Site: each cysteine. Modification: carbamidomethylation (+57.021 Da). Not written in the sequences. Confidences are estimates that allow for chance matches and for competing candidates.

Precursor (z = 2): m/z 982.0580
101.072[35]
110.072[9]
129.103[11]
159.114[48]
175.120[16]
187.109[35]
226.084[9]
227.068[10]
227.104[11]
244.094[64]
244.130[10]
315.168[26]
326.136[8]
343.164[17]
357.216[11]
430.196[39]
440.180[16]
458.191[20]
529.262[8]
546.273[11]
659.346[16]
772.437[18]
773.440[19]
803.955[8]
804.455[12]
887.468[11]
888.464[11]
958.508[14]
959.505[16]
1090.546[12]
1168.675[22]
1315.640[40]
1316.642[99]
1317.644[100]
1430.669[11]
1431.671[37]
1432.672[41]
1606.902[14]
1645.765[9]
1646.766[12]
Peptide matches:
1. DKIPVNQPIDLTLLNNR (0.90)
Chemical formula: C86H147N25O27 | Calculated mass: 1962.0898 Da | Precursor mass error: +5.9 ppm | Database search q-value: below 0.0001 | Observed mass: 1962.101 Da | Stretches of unproven order: D1-K2, P4-Q7, P8-N16
Interpreted peaks:
175.120  y1
1168.675  y10
1606.902  y14
803.955  y14^2
244.130  b2
357.216  b3
227.104  b2-NH3
101.072  imm(Q)
804.455  y14^2 M+1

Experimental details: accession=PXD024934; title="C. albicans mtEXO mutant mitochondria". Sample organism: Candida albicans. Conditions of this sample: material: isolated mitochondria; extract: FASP trypsin digest. Digestion enzyme: trypsin. Measured on LTQ Orbitrap Elite (HCD).